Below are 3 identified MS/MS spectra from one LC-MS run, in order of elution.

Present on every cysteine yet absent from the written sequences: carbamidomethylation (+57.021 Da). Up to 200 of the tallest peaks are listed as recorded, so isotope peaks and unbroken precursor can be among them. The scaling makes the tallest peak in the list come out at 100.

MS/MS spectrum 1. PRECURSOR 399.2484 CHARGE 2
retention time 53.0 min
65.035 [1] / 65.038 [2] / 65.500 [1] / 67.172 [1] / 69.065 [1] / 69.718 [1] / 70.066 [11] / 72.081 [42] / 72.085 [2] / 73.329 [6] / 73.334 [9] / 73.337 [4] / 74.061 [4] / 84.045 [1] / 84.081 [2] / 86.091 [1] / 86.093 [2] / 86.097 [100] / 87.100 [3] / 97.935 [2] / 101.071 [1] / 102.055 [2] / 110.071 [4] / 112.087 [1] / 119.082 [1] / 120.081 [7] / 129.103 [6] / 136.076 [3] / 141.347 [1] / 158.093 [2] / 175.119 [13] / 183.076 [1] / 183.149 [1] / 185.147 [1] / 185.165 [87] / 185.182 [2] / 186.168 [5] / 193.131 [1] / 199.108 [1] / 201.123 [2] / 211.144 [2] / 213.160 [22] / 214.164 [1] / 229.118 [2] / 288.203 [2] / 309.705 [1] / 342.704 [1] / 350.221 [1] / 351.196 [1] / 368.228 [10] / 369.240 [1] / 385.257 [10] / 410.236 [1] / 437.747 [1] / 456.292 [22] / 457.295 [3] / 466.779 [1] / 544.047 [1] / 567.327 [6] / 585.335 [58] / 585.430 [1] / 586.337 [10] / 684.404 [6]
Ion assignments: 175.119 (y1+); 288.203 (y2+); 385.257 (y3+); 456.292 (y4+); 585.335 (y5+); 684.404 (y6+); 342.704 (y6++); 213.160 (b2+); 158.093 (y1-NH3+); 368.228 (y3-NH3+); 567.327 (y5-H2O+); 185.165 (a2+); 183.149 (int(PL-CO)); 201.123 (int(VE-CO)); 211.144 (int(PL)); 229.118 (int(VE)); 70.066 (imm P); 72.081 (imm V); 84.045 (imm E-H2O); 86.097 (imm L/I); 102.055 (imm E); 112.087 (imm R-NH3); 87.100 (imm L/I isotope); 186.168 (a2+ isotope); 214.164 (b2+ isotope); 457.295 (y4+ isotope); 586.337 (y5+ isotope)
Call: LVEAPLR (99%)

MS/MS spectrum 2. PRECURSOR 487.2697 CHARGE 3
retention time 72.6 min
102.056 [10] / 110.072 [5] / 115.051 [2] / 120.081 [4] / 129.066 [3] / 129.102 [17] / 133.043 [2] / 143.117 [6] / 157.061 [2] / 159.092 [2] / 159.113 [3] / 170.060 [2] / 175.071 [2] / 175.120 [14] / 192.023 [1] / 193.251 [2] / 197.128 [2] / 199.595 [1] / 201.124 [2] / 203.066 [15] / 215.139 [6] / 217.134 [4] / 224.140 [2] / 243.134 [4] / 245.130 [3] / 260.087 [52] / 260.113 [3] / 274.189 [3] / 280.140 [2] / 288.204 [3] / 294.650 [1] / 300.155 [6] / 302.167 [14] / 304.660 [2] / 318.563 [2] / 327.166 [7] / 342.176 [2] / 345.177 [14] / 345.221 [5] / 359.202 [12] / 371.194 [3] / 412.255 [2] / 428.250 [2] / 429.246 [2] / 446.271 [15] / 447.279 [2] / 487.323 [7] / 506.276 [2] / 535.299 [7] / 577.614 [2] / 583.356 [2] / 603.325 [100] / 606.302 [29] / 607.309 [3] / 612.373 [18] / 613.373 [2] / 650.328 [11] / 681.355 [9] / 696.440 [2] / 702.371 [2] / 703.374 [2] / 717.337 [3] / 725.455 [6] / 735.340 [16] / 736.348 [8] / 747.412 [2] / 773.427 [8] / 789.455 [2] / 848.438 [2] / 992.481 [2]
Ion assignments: 175.120 (y1+); 288.204 (y2+); 345.221 (y3+); 446.271 (y4+); 606.302 (y5+); 735.340 (y6+); 848.438 (y7+); 428.250 (b4+); 612.373 (b6+); 725.455 (b7+); 429.246 (y4-NH3+); 294.650 (y5-H2O++); 717.337 (y6-H2O+); 300.155 (int(ADL)); 371.194 (int(ADLA)); 102.056 (imm E); 133.043 (imm C(cam)); 607.309 (y5+ isotope); 613.373 (b6+ isotope); 736.348 (y6+ isotope)
Call: LKADLALECTGLR (99%)

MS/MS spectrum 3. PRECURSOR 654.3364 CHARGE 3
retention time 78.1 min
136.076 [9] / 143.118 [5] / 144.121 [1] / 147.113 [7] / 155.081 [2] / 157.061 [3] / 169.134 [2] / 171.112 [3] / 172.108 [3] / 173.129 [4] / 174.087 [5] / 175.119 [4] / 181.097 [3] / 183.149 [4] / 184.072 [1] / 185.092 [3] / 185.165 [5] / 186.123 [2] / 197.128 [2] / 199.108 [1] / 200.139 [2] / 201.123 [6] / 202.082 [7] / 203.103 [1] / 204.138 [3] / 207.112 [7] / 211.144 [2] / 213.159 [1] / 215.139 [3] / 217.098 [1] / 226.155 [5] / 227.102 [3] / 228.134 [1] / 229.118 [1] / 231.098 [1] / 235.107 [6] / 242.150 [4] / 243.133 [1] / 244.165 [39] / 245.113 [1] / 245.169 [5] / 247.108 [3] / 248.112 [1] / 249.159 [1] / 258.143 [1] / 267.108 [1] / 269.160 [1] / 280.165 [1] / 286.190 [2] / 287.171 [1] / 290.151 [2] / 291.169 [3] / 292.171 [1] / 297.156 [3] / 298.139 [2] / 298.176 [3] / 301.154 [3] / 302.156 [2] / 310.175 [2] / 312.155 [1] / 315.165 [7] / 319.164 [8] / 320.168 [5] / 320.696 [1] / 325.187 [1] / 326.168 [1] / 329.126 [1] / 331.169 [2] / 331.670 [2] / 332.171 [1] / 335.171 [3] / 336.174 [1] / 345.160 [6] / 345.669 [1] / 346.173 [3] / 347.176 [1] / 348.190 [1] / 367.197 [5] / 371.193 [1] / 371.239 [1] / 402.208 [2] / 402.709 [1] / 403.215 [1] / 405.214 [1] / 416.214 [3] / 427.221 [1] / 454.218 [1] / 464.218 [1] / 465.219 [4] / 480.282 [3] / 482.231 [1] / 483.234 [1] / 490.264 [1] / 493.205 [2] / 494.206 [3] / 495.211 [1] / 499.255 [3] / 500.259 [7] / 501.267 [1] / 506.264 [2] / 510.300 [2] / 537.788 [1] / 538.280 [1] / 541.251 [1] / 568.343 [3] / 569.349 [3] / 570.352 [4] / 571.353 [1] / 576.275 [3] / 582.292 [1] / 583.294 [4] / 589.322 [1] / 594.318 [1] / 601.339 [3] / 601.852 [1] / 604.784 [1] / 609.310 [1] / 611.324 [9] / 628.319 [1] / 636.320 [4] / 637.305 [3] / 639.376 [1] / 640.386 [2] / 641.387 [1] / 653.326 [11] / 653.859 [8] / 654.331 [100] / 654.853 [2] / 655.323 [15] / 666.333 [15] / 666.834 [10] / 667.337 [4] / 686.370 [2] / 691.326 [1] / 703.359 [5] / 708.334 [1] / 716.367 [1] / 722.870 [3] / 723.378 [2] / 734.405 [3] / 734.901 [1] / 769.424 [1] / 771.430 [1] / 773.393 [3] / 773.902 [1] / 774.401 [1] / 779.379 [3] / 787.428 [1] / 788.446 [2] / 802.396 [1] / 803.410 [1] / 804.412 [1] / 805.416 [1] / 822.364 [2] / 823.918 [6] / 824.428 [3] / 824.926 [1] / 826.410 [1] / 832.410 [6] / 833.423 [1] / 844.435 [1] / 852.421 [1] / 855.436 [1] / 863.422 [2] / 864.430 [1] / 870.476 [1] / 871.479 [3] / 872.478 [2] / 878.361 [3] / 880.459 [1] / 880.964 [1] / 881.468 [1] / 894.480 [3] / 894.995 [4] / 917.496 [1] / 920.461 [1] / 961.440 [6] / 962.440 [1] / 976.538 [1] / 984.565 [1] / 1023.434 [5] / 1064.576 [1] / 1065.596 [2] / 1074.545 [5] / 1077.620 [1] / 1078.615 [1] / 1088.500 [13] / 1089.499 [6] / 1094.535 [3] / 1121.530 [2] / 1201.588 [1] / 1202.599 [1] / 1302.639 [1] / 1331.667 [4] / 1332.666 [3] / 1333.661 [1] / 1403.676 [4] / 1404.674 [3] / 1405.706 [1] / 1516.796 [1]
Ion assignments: 147.113 (y1+); 244.165 (y2+); 506.264 (y4+); 708.334 (y6+); 822.364 (y8+); 1121.530 (y12+); 1331.667 (y14+); 666.333 (y14++); 722.870 (y15++); 773.393 (y16++); 823.918 (y17++); 880.459 (y18++); 202.082 (b2+); 315.165 (b3+); 416.214 (b4+); 226.155 (y2-H2O+); 184.072 (b2-H2O+); 297.156 (b3-H2O+); 298.139 (b3-NH3+); 499.255 (b5-H2O+); 174.087 (a2+); 287.171 (a3+); 228.134 (int(LGG)); 325.187 (int(PLGG)); 510.300 (int(PLGGGK)); 245.169 (y2+ isotope); 666.834 (y14++ isotope); 667.337 (y14++ 2nd isotope); 723.378 (y15++ isotope); 773.902 (y16++ isotope); 774.401 (y16++ 2nd isotope); 880.964 (y18++ isotope); 881.468 (y18++ 2nd isotope); 1332.666 (y14+ isotope); 1333.661 (y14+ 2nd isotope)
Call: NSLTTLPLGGGKGGSDFDPK (99%)
Probable second peptide in the scan: SFLEEGGEALEK, 2+, precursor 654.82. Ions: 235.107 (b2+); 348.190 (b3+); 589.322 (y5+); 703.359 (y7+); 832.410 (y8+)

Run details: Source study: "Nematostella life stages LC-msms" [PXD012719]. The biological source of the sample is Nematostella vectensis. Proteins were subjected to digestion with trypsin. Acquisition: HCD on Q Exactive.